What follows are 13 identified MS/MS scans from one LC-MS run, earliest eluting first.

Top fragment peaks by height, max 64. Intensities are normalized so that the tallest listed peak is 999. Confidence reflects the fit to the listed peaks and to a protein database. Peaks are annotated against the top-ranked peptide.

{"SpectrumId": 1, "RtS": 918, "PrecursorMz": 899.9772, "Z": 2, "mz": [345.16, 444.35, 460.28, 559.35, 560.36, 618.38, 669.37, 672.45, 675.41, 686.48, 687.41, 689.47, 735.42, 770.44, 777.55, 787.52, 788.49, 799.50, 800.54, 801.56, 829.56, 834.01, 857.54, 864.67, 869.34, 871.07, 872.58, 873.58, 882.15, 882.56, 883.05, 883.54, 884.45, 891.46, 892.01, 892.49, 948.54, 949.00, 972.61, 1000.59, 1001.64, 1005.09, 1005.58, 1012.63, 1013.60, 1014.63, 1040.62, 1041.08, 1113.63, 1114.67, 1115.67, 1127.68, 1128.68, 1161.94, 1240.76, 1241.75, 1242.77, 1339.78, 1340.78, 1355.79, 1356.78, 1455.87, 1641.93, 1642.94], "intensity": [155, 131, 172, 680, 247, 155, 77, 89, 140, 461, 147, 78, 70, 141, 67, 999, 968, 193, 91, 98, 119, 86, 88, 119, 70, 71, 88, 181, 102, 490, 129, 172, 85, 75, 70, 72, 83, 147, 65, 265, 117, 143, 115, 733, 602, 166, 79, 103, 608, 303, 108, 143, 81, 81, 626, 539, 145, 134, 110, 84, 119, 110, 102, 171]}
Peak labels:
ion	m/z
b5	787.52
y8	1012.63
b3	559.35
y10	1240.76
b8	1113.63
y8 isotope	1013.60
y10 isotope	1241.75
y5	686.48
b8 isotope	1114.67
b7	1000.59
b3 isotope	560.36
y6	799.50
y3	460.28
b1	345.16
y5 isotope	687.41
y9	1127.68
b5-NH3	770.44
b10	1339.78
b2	444.35
b7 isotope	1001.64
b10 isotope	1340.78
y6 isotope	800.54
b4	672.45
y11	1355.79
y9 isotope	1128.68
a7	972.61
Ranked matches: {"[+229.1629]-DVDLDNVLPEWVR": 0.99}
Formula: C78[13C]4H128N19[15N]O25; Peptide ends: one end was not made by the enzyme

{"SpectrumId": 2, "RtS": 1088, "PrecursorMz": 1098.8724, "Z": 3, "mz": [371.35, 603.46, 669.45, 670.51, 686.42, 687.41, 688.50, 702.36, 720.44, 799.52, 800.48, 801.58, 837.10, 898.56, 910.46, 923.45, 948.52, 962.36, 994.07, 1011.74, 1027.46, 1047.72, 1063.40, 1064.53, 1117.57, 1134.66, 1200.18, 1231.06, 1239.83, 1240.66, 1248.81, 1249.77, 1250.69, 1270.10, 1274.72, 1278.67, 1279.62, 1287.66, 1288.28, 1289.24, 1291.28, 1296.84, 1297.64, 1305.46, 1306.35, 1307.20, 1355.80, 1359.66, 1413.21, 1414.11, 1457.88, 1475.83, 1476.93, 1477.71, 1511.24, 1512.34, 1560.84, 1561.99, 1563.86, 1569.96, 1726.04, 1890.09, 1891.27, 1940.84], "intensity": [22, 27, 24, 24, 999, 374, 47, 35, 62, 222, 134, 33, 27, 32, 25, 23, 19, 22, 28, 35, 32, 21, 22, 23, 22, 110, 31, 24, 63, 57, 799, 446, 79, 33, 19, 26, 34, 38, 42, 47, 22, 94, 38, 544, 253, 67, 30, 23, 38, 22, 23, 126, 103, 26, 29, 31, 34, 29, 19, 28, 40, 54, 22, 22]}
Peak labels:
ion	m/z
y5	686.42
b24 2+	1248.81
b25 2+	1305.46
y5 isotope	687.41
y6	799.52
y6 isotope	800.48
b15	1475.83
b15 isotope	1476.93
b7	720.44
y23 2+	1288.28
y25 2+	1413.21
b7-H2O	702.36
b29 2+	1560.84
y7	898.56
y27 2+	1512.34
y11	1355.80
b28 2+	1511.24
y13	1569.96
y15 2+	910.46
b14-NH3	1359.66
b15-H2O	1457.88
b11	1117.57
b4	371.35
Ranked matches: {"LSAVVSYPNADSATVSYDVDLDNVLPEWVR": 0.90}
Formula: C147H224N36O50

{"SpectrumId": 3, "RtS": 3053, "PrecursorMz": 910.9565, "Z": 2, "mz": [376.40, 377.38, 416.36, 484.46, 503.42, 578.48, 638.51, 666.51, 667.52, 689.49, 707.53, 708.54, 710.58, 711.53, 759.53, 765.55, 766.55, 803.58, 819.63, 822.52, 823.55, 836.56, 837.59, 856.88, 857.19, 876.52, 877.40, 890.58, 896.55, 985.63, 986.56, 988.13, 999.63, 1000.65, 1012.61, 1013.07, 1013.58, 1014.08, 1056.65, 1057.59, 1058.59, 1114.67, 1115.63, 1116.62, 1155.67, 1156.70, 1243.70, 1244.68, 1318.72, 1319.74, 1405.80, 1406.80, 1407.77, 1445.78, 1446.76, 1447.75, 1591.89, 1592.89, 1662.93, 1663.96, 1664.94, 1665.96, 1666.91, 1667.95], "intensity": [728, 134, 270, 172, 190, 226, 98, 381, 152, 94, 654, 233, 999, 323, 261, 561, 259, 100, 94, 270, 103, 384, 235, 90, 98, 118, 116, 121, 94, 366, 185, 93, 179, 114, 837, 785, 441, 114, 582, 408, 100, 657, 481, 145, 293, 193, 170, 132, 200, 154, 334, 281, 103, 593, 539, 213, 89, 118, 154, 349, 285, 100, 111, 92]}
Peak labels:
ion	m/z
y1	376.40
b7	1114.67
y4	707.53
b10	1445.78
y7	1056.65
b4	765.55
b10 isotope	1446.76
b7 isotope	1115.63
y7 isotope	1057.59
b5	836.56
b3	666.51
y6	985.63
y10	1405.80
y8	1155.67
y10 isotope	1406.80
b1	416.36
y5	822.52
b4 isotope	766.55
b5 isotope	837.59
y4 isotope	708.54
y3	578.48
y9	1318.72
y8 isotope	1156.70
b2	503.42
y6 isotope	986.56
b6	999.63
y6-H2O 2+	484.46
b8	1243.70
y9 isotope	1319.74
b3 isotope	667.52
y1 isotope	377.38
b8 isotope	1244.68
b6 isotope	1000.65
y5 isotope	823.55
a3	638.51
y4-H2O	689.49
Ranked matches: {"[+229.1629]-WSYVAYN[+0.9840]ESDK[+229.1629]": 0.99}
Formula: C78[13C]8H123N15[15N]2O26

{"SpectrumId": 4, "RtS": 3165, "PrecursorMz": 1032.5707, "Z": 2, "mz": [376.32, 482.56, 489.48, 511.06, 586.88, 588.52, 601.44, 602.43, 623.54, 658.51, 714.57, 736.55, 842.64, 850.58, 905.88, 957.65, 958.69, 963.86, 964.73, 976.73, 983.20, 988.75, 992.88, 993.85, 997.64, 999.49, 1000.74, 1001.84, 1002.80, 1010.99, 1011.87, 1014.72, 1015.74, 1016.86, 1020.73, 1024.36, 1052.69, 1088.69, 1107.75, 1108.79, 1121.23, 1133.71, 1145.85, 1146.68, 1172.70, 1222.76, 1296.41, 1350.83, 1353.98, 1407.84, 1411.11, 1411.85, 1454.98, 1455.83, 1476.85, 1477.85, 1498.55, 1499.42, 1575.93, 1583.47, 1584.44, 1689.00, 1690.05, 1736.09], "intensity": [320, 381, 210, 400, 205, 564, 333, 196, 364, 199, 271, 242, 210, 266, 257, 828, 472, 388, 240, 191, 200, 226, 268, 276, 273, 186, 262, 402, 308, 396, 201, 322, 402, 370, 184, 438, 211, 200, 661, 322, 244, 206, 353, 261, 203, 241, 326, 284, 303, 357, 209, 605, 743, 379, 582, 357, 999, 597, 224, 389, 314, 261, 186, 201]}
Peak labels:
ion	m/z
b7	957.65
y8	1107.75
b12	1476.85
y3	588.52
b7 isotope	958.69
b12 isotope	1477.85
b4	601.44
y8 isotope	1108.79
y1	376.32
y10	1350.83
b5	714.57
b14	1689.00
y9	1222.76
b13	1575.93
b6	842.64
y2	489.48
b9-NH3	1172.70
y14	1736.09
b8	1088.69
y7	976.73
b14 isotope	1690.05
Ranked matches: {"[+229.1629]-VSANIQN[+0.9840]MTTADVIK[+229.1629]": 0.99}
Formula: C83[13C]8H156N20[15N]2O29S

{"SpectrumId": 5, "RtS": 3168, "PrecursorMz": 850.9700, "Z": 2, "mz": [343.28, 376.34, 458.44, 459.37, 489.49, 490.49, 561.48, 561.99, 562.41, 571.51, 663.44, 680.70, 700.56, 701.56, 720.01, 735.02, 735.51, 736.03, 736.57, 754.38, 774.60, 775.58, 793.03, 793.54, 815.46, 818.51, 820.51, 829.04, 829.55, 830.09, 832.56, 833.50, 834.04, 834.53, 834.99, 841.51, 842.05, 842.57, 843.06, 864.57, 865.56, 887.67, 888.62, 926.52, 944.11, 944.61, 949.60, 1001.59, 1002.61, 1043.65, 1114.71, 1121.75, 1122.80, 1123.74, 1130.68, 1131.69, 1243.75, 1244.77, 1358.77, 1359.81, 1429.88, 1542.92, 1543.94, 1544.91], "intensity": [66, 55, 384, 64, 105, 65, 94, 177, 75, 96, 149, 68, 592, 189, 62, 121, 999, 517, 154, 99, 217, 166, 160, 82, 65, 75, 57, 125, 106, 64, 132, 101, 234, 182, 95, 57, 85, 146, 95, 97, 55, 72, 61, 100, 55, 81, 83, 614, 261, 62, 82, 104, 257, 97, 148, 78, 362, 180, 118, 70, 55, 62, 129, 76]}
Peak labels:
ion	m/z
b7	1001.59
y6	700.56
b2	458.44
y11	1243.75
b7 isotope	1002.61
y6 isotope	701.56
y11 isotope	1244.77
y10	1130.68
y12	1358.77
b5-H2O	754.38
b3	571.51
precursor-H2O 2+	842.05
b8	1114.71
y10 isotope	1131.69
y12 isotope	1359.81
b1	343.28
y7	815.46
b2 isotope	459.37
y9	1043.65
b11	1429.88
Ranked matches: {"[+229.1629]-LDLSNNN[+0.9840]LTTLPR": 0.98}
Formula: C70[13C]4H126N19[15N]O25

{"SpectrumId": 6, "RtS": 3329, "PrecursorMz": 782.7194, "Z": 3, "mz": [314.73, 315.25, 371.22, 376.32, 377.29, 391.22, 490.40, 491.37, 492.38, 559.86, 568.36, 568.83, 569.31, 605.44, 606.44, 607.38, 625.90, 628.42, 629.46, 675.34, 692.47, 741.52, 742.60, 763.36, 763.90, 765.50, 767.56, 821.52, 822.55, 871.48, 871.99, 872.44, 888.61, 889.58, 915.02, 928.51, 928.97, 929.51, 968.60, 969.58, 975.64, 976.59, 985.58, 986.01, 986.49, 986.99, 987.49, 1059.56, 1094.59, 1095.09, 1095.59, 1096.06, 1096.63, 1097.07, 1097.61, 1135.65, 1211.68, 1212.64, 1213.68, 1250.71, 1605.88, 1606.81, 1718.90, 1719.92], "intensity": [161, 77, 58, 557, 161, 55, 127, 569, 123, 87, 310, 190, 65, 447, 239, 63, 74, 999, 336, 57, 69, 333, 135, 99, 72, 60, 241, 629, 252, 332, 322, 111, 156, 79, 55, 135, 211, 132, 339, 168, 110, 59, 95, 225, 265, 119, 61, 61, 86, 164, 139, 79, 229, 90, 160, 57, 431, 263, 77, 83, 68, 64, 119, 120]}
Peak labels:
ion	m/z
y3	628.42
b5	821.52
y2	491.37
y1	376.32
b3	605.44
b8	1211.68
b6	968.60
y3 isotope	629.46
y4	741.52
y12 2+	871.48
y7 2+	568.36
b8 isotope	1212.64
b5 isotope	822.55
b7	1096.63
b6 isotope	969.58
y3 2+	314.73
y5	888.61
y4 isotope	742.60
b13 2+	928.51
b2	490.40
y2 isotope	492.38
b12 isotope	1719.92
b12	1718.90
y6	975.64
y10 2+	763.36
y14 2+	985.58
y8	1250.71
y5 isotope	889.58
y8 2+	625.90
b4	692.47
b11	1605.88
b11 isotope	1606.81
y4 2+	371.22
y7	1135.65
Ranked matches: {"[+229.1629]-FIDSEFQN[+0.9840]C[+57.0215]SFLHN[+0.9840]K[+229.1629]": 0.99}
Formula: C100[13C]8H158N22[15N]2O32S

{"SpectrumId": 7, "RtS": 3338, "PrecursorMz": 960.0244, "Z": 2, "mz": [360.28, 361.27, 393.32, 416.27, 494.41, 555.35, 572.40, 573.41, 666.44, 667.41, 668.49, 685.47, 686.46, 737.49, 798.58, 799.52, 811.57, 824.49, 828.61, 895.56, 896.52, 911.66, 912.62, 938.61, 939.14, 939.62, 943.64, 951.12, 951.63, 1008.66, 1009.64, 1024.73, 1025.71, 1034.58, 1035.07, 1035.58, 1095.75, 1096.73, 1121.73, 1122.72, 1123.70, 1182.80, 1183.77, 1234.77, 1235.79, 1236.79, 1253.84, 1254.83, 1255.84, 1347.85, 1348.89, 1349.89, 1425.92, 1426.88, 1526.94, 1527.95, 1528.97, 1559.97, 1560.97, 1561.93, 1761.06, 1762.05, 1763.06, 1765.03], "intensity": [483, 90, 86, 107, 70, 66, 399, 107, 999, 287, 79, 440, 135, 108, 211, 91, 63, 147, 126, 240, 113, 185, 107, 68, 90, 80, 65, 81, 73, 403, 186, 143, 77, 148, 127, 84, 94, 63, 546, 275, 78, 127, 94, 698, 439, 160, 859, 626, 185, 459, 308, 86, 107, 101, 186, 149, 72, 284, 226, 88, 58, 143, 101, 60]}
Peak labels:
ion	m/z
b4	666.44
y12	1253.84
b10	1234.77
y12 isotope	1254.83
b9	1121.73
y3	360.28
b11	1347.85
y6	685.47
b10 isotope	1235.79
b8	1008.66
y5	572.40
b11 isotope	1348.89
b13	1559.97
b9 isotope	1122.72
b7	895.56
b13 isotope	1560.97
y7	798.58
b8 isotope	1009.64
y15	1526.94
y8	911.66
y15 isotope	1527.95
b6	824.49
y9	1024.73
y6 isotope	686.46
y11	1182.80
b7 isotope	896.52
b5	737.49
y8 isotope	912.62
y14	1425.92
y5 isotope	573.41
y11 isotope	1183.77
y10	1095.75
y7 isotope	799.52
y3 isotope	361.27
b1	393.32
precursor-H2O 2+	951.12
y9 isotope	1025.71
b2	494.41
y5-NH3	555.35
y10 isotope	1096.73
Ranked matches: {"[+229.1629]-YTGN[+0.9840]ASALLILPDQGR": 0.99}
Formula: C82[13C]4H140N21[15N]O27

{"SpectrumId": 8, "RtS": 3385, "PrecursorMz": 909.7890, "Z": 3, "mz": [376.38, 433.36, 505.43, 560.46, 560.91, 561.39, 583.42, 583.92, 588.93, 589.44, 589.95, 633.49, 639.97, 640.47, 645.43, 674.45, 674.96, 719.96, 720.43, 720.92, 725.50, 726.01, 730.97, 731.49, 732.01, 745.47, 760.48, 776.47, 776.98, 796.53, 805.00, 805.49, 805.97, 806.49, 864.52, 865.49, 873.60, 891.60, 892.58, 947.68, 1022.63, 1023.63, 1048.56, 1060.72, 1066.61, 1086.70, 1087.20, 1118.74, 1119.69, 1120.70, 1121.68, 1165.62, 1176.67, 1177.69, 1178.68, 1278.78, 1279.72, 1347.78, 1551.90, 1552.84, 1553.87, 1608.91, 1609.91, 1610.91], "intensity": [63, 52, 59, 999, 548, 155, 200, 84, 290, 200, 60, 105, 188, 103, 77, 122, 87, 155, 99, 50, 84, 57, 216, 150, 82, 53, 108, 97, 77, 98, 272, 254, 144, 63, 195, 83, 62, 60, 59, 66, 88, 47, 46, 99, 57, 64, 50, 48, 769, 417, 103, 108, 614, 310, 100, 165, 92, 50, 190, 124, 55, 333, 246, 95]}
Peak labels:
ion	m/z
y7 2+	560.46
y7	1119.69
y8	1176.67
y7 isotope	1120.70
b13	1608.91
y8 isotope	1177.69
y8 2+	588.93
b13 2+	805.00
b13 isotope	1609.91
b9 2+	583.42
b6	864.52
b12	1551.90
b10 2+	639.97
b10	1278.78
b11 2+	719.96
b12 isotope	1552.84
b9	1165.62
y3	633.49
y4	796.53
b12 2+	776.47
b10 isotope	1279.72
y6	1022.63
y10 2+	725.50
b6 isotope	865.49
y9 2+	645.43
y1	376.38
y2	505.43
b8	1066.61
Ranked matches: {"[+229.1629]-MTN[+0.9840]STVSDVLC[+57.0215]IGPPEYQEK[+229.1629]": 0.90}
Formula: C112[13C]8H193N25[15N]2O40S2

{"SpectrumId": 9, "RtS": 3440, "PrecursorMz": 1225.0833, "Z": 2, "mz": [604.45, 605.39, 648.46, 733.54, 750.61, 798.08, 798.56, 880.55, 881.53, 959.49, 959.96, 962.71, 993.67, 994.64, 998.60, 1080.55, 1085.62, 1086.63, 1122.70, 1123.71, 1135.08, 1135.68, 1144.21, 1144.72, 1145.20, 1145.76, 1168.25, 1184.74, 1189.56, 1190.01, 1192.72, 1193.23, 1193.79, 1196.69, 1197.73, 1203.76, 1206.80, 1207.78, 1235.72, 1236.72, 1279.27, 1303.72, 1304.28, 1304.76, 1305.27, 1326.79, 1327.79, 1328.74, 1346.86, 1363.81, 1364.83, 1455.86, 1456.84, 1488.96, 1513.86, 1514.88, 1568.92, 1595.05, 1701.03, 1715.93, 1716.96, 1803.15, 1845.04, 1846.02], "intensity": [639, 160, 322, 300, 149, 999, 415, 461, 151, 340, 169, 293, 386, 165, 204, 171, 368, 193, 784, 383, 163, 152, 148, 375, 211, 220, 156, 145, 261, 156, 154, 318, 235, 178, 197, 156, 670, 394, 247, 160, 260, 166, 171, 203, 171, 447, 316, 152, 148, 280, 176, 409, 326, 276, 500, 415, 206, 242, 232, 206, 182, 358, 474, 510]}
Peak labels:
ion	m/z
b7	1122.70
b3	604.45
y15 isotope	1846.02
y15	1845.04
b5	880.55
y11	1326.79
y12	1455.86
b6	993.67
b7 isotope	1123.71
y9	1085.62
y12 isotope	1456.84
y11 isotope	1327.79
b4	733.54
b9	1363.81
b8	1235.72
y13	1568.92
y14	1715.93
y8	998.60
y9 isotope	1086.63
y14 isotope	1716.96
y10-NH3	1196.69
b9 isotope	1364.83
b6 isotope	994.64
b8 isotope	1236.72
b3 isotope	605.39
b5 isotope	881.53
b9-NH3	1346.86
Ranked matches: {"[+229.1629]-QMDEFIEIQSSTGTWYQR picked at isotope +1": 0.90}
Formula: C105[13C]4H163N26[15N]O35S

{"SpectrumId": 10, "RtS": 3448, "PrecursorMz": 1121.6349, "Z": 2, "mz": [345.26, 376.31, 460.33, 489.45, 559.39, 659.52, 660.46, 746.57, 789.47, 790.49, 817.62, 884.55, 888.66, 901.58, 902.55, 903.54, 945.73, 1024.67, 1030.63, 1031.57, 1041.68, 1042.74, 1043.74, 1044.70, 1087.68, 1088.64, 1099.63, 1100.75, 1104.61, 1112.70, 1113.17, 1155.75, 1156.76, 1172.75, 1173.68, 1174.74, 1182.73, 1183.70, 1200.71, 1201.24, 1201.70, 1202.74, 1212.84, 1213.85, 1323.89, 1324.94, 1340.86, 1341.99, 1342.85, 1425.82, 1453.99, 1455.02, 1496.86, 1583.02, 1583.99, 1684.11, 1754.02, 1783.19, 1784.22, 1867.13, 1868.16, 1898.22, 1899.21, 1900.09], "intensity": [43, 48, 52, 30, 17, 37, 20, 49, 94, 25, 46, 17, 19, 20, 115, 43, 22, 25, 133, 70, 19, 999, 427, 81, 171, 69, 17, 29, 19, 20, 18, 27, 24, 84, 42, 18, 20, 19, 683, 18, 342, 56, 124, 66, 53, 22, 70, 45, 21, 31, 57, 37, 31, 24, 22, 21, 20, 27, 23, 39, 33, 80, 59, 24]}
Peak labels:
ion	m/z
y9	1042.74
b9	1200.71
y9 isotope	1043.74
b8	1087.68
b7	1030.63
y11	1212.84
b6	902.55
b5	789.47
a9	1172.75
y17	1898.22
y12	1340.86
b7 isotope	1031.57
b8 isotope	1088.64
y11 isotope	1213.85
y17 isotope	1899.21
y13	1453.99
y12-NH3	1323.89
b2	460.33
y5	746.57
y1	376.31
y6	817.62
y12 isotope	1341.99
b1	345.26
b6 isotope	903.54
b17	1867.13
y4	659.52
y13 isotope	1455.02
b17 isotope	1868.16
b12	1425.82
b13	1496.86
y2	489.45
y16	1783.19
y10	1155.75
b5 isotope	790.49
y9-H2O	1024.67
y14	1583.02
y10 isotope	1156.76
y16 isotope	1784.22
y8	945.73
y12-NH3 isotope	1324.94
y15	1684.11
b4	660.46
b9-H2O	1182.73
b16	1754.02
y7	888.66
b6-H2O	884.55
b3	559.39
Ranked matches: {"[+229.1629]-N[+0.9840]N[+0.9840]VTEIQGIPGAASGLIK[+229.1629]": 0.99}
Formula: C93[13C]8H170N22[15N]2O32

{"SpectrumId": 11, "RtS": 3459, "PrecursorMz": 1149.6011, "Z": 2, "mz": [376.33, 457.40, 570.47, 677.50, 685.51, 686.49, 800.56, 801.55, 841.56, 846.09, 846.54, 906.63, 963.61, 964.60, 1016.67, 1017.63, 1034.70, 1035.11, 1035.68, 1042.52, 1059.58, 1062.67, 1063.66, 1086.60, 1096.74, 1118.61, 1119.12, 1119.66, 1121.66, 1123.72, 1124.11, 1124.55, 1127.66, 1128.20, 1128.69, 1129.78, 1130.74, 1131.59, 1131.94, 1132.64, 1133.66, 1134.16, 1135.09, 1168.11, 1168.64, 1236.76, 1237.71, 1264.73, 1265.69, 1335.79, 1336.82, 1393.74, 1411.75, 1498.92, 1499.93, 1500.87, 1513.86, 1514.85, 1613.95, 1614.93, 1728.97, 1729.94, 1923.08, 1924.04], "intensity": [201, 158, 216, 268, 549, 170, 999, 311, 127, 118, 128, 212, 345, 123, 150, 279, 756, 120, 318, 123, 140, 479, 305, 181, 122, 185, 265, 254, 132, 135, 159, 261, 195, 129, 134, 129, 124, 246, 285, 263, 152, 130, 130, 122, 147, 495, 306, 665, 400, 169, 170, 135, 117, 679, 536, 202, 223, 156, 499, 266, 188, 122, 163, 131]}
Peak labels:
ion	m/z
b5	800.56
y7	1034.70
y11	1498.92
b9	1264.73
b4	685.51
y11 isotope	1499.93
y12	1613.95
y9	1236.76
b7	1062.67
b9 isotope	1265.69
b6	963.61
b5 isotope	801.55
y9 isotope	1237.71
b7 isotope	1063.66
y7-NH3	1017.63
y4	677.50
y12 isotope	1614.93
b8-NH3 or y8-NH3	1132.64
b8-H2O	1131.59
b3	570.47
y6	906.63
y1	376.33
y13	1728.97
b4 isotope	686.49
y10 isotope	1336.82
y10	1335.79
b15	1923.08
b2	457.40
y7-H2O	1016.67
a8	1121.66
b15 isotope	1924.04
b6 isotope	964.60
y13 isotope	1729.94
Ranked matches: {"[+229.1629]-NLIN[+0.9840]DYVSN[+0.9840]QTQGMIK[+229.1629]": 0.98}
Formula: C94[13C]8H166N22[15N]2O33S

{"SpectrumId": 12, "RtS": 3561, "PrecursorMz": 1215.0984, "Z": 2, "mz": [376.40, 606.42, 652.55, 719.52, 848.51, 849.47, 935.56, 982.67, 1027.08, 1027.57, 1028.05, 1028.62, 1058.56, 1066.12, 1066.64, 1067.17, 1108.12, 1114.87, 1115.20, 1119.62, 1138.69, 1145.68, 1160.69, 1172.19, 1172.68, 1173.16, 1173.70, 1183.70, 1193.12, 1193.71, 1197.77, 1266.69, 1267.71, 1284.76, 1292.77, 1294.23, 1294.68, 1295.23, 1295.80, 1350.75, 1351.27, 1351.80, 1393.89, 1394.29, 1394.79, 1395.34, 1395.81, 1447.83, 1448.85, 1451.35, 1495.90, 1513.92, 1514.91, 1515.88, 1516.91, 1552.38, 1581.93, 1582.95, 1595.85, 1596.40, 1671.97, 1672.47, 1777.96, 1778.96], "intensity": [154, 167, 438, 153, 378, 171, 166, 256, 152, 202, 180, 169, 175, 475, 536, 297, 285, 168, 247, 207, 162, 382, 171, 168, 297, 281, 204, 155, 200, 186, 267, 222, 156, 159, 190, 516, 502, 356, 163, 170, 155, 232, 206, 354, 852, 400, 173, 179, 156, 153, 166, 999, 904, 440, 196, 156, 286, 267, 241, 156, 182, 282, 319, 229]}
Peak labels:
ion	m/z
y3	652.55
y7	1145.68
b5	848.51
b13	1777.96
y11	1581.93
y11 isotope	1582.95
y6	982.67
b13 isotope	1778.96
b9-H2O	1266.69
b8-H2O	1119.62
y9	1393.89
y8	1292.77
b10	1447.83
b5 isotope	849.47
b3	606.42
b6	935.56
b9	1284.76
b10 isotope	1448.85
y1	376.40
b4	719.52
Ranked matches: {"[+229.1629]-N[+0.9840]C[+57.0215]TIESTTFYNTDLYK[+229.1629]": 0.95}
Formula: C102[13C]8H167N21[15N]2O36S

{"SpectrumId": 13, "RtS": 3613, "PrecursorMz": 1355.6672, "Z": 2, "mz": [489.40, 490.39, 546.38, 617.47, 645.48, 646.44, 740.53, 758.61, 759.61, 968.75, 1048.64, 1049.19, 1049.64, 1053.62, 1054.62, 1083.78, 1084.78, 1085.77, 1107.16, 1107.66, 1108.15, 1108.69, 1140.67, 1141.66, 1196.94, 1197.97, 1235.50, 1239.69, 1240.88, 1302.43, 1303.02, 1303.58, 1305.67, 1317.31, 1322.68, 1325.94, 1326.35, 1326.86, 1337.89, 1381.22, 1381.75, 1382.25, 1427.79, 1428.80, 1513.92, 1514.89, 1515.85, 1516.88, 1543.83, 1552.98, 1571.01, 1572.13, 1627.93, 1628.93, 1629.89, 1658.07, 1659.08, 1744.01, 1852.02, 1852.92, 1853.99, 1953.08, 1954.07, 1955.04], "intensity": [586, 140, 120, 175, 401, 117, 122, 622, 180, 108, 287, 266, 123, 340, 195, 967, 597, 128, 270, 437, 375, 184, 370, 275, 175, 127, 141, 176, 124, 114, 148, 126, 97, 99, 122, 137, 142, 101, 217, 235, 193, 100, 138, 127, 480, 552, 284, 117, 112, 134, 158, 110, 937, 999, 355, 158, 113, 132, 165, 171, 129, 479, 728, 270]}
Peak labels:
ion	m/z
y14 isotope	1628.93
b9	1083.78
y14	1627.93
b6	758.61
b9 isotope	1084.78
b3	489.40
y13	1514.89
y17	1953.08
b5	645.48
y9	1140.67
y8	1053.62
y13 isotope	1515.85
y9 isotope	1141.66
y8 isotope	1054.62
b6 isotope	759.61
y10	1239.69
a5	617.47
b10	1196.94
b14	1571.01
b15	1658.07
b3 isotope	490.39
y12	1427.79
b14-H2O	1552.98
y12 isotope	1428.80
b10 isotope	1197.97
y10 isotope	1240.88
y5 or b6-H2O	740.53
b4	546.38
b5 isotope	646.44
b15 isotope	1659.08
b14 isotope	1572.13
b8	968.75
Ranked matches: {"[+229.1629]-SGN[+0.9840]GVLPLN[+0.9840]LSSTVSPSEEYWSR": 0.95}
Formula: C116[13C]4H185N28[15N]O42

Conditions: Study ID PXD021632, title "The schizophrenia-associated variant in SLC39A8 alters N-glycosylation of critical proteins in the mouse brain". The study asks whether the schizophrenia-associated A391T variant of the manganese transporter SLC39A8 changes protein N-glycosylation in the brain, using homozygous knock-in mice compared with wild type. Cortex N-glycopeptides from several mice were enriched, TMT-labelled, pooled and fractionated by high-pH reversed phase. These runs are fractions of one multiplexed pool. Recorded for this sample: organism: Mus musculus; material: cerebral cortex; time: adult; extract: N-glycopeptides (HILIC and multi-lectin enrichment, PNGase F deglycosylated); fraction: 8. Proteins were digested with trypsin. Spectra from Orbitrap Fusion Lumos, fragmentation method CID. Fragment masses are of low resolution, good to about 0.5 m/z.